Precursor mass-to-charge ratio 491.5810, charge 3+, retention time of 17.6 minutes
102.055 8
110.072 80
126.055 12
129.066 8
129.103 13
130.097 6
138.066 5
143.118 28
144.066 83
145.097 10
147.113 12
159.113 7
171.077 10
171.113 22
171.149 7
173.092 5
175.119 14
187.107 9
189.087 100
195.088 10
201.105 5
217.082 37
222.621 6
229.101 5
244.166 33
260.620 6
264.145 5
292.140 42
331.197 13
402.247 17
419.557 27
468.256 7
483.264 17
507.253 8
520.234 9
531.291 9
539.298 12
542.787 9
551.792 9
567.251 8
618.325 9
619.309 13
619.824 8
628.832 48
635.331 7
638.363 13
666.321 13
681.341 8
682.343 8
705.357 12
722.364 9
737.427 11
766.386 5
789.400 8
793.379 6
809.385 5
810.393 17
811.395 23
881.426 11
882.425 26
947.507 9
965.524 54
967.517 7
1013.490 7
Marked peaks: 147.113 -> y1 +K; 244.166 -> y2 +P; 331.197 -> y3 +S; 468.256 -> y4 +H; 539.298 -> y5 +A; 638.363 -> y6 +V; 737.427 -> y7 +V; 965.524 -> y9 +PM; 483.264 -> y9++; 551.792 -> y10++ +H; 628.832 -> y12++ +PG; 419.557 -> y12+++; 217.082 -> b2 +DT; 129.103 -> y1-H2O; 947.507 -> y9-H2O; 542.787 -> y10-H2O++; 619.824 -> y12-H2O++; 189.087 -> a2; 143.118 -> internal VA-CO; 171.113 -> internal VA; 195.088 -> internal GH; 201.105 -> internal PM-CO; 229.101 -> internal PM; 292.140 -> internal PGH; 520.234 -> internal PGHPM; 635.331 -> internal PMVVAH; 110.072 -> immonium H
Best candidate: DTPGHPMVVAHSPK
How sure: 99%
Competing matches: none in contention
Mods: none
Precursor mass error: -2.0 ppm
Matched intensity: 60%
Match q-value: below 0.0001
Protein: Peptidase M20 (Pden_1823, A1B326)
Precursor neutral mass: 1471.721 Da
Stretches of unproven order: D1-T2, P3-G4, P6-M7

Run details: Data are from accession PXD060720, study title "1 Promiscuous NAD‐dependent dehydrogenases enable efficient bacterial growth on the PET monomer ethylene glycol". Organism: Paracoccus denitrificans SD1. The sample: material: cells. Protease: trypsin. MS2 spectra: HCD, acquired on Orbitrap Exploris 480.